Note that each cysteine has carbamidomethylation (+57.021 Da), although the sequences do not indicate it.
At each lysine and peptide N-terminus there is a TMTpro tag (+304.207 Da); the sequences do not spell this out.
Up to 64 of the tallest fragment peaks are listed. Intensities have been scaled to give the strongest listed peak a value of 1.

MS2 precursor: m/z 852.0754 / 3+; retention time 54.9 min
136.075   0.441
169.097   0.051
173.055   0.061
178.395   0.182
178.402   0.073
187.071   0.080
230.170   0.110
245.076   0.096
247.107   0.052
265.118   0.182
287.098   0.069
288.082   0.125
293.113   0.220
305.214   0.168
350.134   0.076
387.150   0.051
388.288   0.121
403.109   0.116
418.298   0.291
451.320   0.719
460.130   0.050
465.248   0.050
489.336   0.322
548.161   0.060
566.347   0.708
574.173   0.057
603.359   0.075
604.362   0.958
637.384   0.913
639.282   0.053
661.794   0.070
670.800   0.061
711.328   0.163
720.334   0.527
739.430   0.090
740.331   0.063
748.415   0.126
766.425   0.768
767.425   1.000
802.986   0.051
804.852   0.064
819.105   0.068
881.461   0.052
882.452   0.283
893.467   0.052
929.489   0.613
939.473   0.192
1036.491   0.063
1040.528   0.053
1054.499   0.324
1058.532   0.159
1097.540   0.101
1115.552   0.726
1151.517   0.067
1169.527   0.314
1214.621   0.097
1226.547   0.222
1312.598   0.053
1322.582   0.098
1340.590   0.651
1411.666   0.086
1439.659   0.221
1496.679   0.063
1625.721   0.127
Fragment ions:
451.320 y1+ +K
566.347 y2+ +D
637.384 y3+ +A
766.425 y4+ +E
929.489 y5+ +Y
465.248 y5++
1058.532 y6+ +E
1115.552 y7+ +G
1214.621 y8+ +V
418.298 b1+ +L
489.336 b2+ +A
604.362 b3+ +D
767.425 b4+ +Y
882.452 b5+ +N(deam)
939.473 b6+ +G
1054.499 b7+ +D
1169.527 b8+ +D
1226.547 b9+ +G
1340.590 b10+ +N
1439.659 b11+ +V
1496.679 b12+ +G
1625.721 b13+ +E
748.415 y4-H2O+
1040.528 y6-H2O+
1097.540 y7-H2O+
1036.491 b7-H2O+
1151.517 b8-H2O+
1322.582 b10-H2O+
739.430 a4+
1312.598 a10+
1411.666 a11+
173.055 internal-N(deam)G
187.071 internal-AD
265.118 internal-EY-CO
287.098 internal-DGN
288.082 internal-N(deam)GD
293.113 internal-EY
350.134 internal-ADY
403.109 internal-N(deam)GDD
136.075 imm(Y)
305.214 tag ion
Assignment: LADYN(deam)GDDGNVGEYEADK
ID confidence: 99%
Mods: deamidation on N5
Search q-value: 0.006
Taxon: Homo sapiens
Observed mass: 2553.204 Da

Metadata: Species: Homo sapiens. The study examines the dependency of acute leukemia cells on noncanonical PI3Kγ signaling, including PAK1 as a substrate, and the effects of the PI3Kγ inhibitor eganelisib. These runs are two injections of one TMTpro-18plex multiplexed phosphopeptide-enriched sample, so the conditions are mixed within each run. Recorded for this sample: extract: phosphopeptide enrichment (Fe-NTA). Protease for the digest: trypsin. Instrument and fragmentation method: Orbitrap Fusion Lumos, HCD.